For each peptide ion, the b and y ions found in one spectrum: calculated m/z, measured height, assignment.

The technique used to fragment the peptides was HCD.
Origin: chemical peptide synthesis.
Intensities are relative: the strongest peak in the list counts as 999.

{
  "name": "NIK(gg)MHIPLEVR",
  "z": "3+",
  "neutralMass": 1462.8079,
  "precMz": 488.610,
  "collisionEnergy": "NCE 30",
  "mz": [613.367, 618.848, 307.187, 274.187, 738.372, 516.314, 675.390, 726.451, 403.230, 228.134, 369.689, 863.510, 497.779, 175.119, 432.259, 470.272, 851.456, 363.729, 601.313, 994.550, 426.231],
  "i": [999, 460, 300, 140, 140, 90, 90, 80, 70, 60, 60, 60, 50, 40, 40, 30, 30, 20, 20, 20, 10],
  "assignment": ["y5", "y9 2+", "y5 2+", "y2", "b5", "y4", "y10 2+", "y6", "y3", "b2", "b5 2+", "y7", "y8 2+", "y1", "y7 2+", "b3", "b6", "y6 2+", "b4", "y8", "b6 2+"]
}

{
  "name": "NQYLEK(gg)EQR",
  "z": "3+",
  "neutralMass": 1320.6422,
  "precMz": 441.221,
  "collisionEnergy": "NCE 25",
  "mz": [540.278, 432.220, 458.746, 303.178, 243.109, 337.683, 803.401, 674.358, 604.307, 402.204, 406.172, 175.119, 916.485, 519.256, 648.299, 216.614],
  "i": [999, 919, 729, 609, 559, 490, 470, 360, 350, 310, 260, 210, 100, 80, 80, 10],
  "assignment": ["y7 2+", "y3", "y6 2+", "y2", "b2", "y4 2+", "y5", "y4", "y8 2+", "y5 2+", "b3", "y1", "y6", "b4", "b5", "y3 2+"]
}

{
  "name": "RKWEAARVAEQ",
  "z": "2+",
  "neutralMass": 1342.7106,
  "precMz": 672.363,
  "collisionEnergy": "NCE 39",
  "mz": [1059.522, 147.076, 599.328, 600.325, 449.754, 744.400, 1187.617, 873.442, 742.399, 534.807, 671.362, 285.203, 673.363, 276.119, 371.703, 499.288, 602.326, 471.283, 336.185, 347.156, 594.312, 446.225],
  "i": [999, 838, 827, 781, 666, 505, 494, 425, 264, 184, 172, 138, 138, 103, 103, 103, 92, 69, 57, 57, 46, 34],
  "assignment": ["y9", "y1", "b10 2+", "b4", "b7 2+", "y7", "y10", "y8", "b6", "b9 2+", "b5", "b2", "y6", "y2", "b6 2+", "b8 2+", "y5", "b3", "b5 2+", "y3", "y10 2+", "y4"]
}

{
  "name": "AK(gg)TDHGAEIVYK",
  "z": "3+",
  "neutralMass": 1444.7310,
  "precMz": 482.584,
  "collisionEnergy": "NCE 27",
  "mz": [566.785, 779.430, 147.113, 310.176, 687.854, 458.748, 519.254, 334.162, 462.712, 651.371, 516.261, 722.408, 924.417, 1037.501, 409.245, 522.329, 314.182, 568.788, 362.672, 1136.569, 530.257, 650.320, 398.191, 724.337, 916.489, 415.230, 1132.563],
  "i": [999, 290, 270, 260, 220, 210, 170, 130, 120, 110, 80, 80, 80, 80, 70, 70, 60, 60, 50, 50, 40, 40, 30, 30, 30, 20, 20],
  "assignment": ["y10 2+", "y7", "y1", "y2", "y11 2+", "y8 2+", "b9 2+", "b5 2+", "b8 2+", "y5", "y9 2+", "y6", "b8", "b9", "y3", "y4", "b2", "b10 2+", "b6 2+", "b10", "b4", "b11 2+", "b7 2+", "b6", "y8", "b3", "y10"]
}

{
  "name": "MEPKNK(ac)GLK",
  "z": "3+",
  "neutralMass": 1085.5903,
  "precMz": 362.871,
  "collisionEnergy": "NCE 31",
  "mz": [413.761, 147.113, 601.367, 729.462, 317.218, 487.324, 261.090, 365.235, 260.197, 244.166],
  "i": [999, 869, 819, 719, 360, 290, 270, 210, 120, 20],
  "assignment": ["y7 2+", "y1", "y5", "y6", "y3", "y4", "b2", "y6 2+", "y2", "y4 2+"]
}

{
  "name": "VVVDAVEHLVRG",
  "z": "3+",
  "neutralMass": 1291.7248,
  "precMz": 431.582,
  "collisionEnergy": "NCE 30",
  "mz": [547.801, 710.394, 498.267, 581.352, 199.144, 440.754, 995.527, 444.293, 809.463, 880.500, 291.180, 405.235, 331.209, 355.701, 232.140, 597.336],
  "i": [999, 969, 859, 729, 539, 480, 430, 310, 310, 260, 230, 210, 190, 170, 120, 110],
  "assignment": ["y10 2+", "y6", "y9 2+", "y5", "b2", "y8 2+", "y9", "y4", "y7", "y8", "y5 2+", "y7 2+", "y3", "y6 2+", "y2", "y11 2+"]
}

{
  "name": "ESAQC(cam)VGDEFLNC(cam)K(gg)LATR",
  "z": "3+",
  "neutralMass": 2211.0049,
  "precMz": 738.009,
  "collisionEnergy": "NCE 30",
  "mz": [976.499, 769.375, 347.204, 862.456, 1089.583, 460.288, 898.925, 818.909, 276.167, 702.426, 1236.652, 175.119, 618.830, 431.732, 217.082, 488.753, 545.295, 1537.743, 683.351, 740.864, 416.178, 1365.694, 288.119, 576.208, 998.472, 962.954, 1480.721, 675.277, 1123.436, 351.716, 1636.811],
  "i": [999, 569, 549, 480, 450, 390, 380, 320, 310, 280, 230, 210, 170, 160, 140, 140, 130, 130, 120, 120, 100, 70, 50, 50, 50, 40, 40, 30, 30, 20, 20],
  "assignment": ["y7", "y12 2+", "y3", "y6", "y8", "y4", "y14 2+", "y13 2+", "y2", "y5", "y9", "y1", "y9 2+", "y6 2+", "b2", "y7 2+", "y8 2+", "y12", "y10 2+", "y11 2+", "b4", "y10", "b3", "b5", "y16 2+", "y15 2+", "y11", "b6", "b10", "y5 2+", "y13"]
}